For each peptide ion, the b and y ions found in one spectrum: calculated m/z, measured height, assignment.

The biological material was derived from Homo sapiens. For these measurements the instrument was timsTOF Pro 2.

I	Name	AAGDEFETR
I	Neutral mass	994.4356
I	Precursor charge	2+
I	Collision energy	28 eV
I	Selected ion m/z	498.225
ProductMz,rel. int.,assignment
444.173,81,b5
552.278,84,y4
681.320,100,y5
796.347,72,y6
853.369,71,y7
924.406,91,y8

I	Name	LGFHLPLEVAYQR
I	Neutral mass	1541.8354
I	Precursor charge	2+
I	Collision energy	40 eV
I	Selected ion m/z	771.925
ProductMz,rel. int.,assignment
318.181,8,b3
455.240,58,b4
466.241,15,y3
537.278,21,y4
568.324,100,b5
636.346,12,y5
665.377,11,b6
765.389,11,y6
778.461,4,b7
878.473,15,y7
907.504,9,b8
975.526,89,y8
1006.572,15,b9
1077.609,11,b10
1088.610,31,y9
1225.669,5,y10
1240.672,3,b11

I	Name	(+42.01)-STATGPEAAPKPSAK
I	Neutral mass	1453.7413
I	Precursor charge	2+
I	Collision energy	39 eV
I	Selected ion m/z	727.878
ProductMz,rel. int.,assignment
302.135,52,b3
402.235,77,y4
403.182,86,b4
557.257,74,b6
627.382,70,y6
698.420,100,y7
757.336,80,b8
769.457,39,y8
995.552,55,y10
1052.573,43,y11
1053.521,39,b11
1150.574,69,b12
1153.621,51,y12
1224.658,42,y13

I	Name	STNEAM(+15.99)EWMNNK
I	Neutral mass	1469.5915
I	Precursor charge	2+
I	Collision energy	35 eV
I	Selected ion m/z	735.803
ProductMz,rel. int.,assignment
375.199,48,y3
432.173,94,b4
503.210,59,b5
506.239,16,y4
650.245,37,b6
692.318,100,y5
779.288,40,b7
821.361,75,y6
965.367,27,b8
968.396,60,y7
1039.434,36,y8
1096.407,41,b9
1168.476,16,y9
1210.450,13,b10
1282.519,33,y10

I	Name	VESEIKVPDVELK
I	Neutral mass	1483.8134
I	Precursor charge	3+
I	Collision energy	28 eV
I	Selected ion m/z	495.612
ProductMz,rel. int.,assignment
229.118,53,b2
260.197,62,y2
389.239,58,y3
488.308,53,y4
520.821,61,y9++
558.277,56,b5
603.335,51,y5
628.858,100,y11++
686.372,35,b6
693.380,54,y12++
700.388,53,y6
785.440,56,b7
799.456,44,y7
927.551,87,y8
997.520,52,b9

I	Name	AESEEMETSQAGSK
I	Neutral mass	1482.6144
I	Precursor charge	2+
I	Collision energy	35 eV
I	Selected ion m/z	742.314
ProductMz,rel. int.,assignment
234.145,36,y2
288.119,33,b3
362.203,62,y4
417.162,12,b4
490.262,46,y5
546.204,28,b5
577.294,23,y6
677.245,56,b6
678.342,100,y7
806.287,34,b7
807.384,43,y8
907.335,27,b8
938.425,34,y9
1067.467,17,y10
1122.426,19,b10
1193.463,38,b11
1196.510,25,y11
1250.484,35,b12
1283.542,27,y12
1337.516,31,b13

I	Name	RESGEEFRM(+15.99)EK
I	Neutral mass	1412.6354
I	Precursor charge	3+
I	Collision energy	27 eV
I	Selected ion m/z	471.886
ProductMz,rel. int.,assignment
373.183,58,b3
430.204,45,b4
559.247,47,b5
569.751,100,b9++
634.272,42,b10++
688.290,47,b6
835.358,17,b7
855.403,24,y6

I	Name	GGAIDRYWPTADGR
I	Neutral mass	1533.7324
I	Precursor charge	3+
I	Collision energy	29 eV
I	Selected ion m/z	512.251
ProductMz,rel. int.,assignment
299.171,41,b4
519.252,100,y5
570.299,56,b6
616.305,48,y6
618.791,73,y10++
710.852,51,y12++
733.363,43,b7
919.442,49,b8

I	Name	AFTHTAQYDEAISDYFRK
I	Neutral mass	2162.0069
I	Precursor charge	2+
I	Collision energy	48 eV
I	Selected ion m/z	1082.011
ProductMz,rel. int.,assignment
457.219,100,b4
815.405,24,y6
920.426,32,b8
999.526,71,y8
1035.453,87,b9
1128.568,54,y9
1406.659,11,y11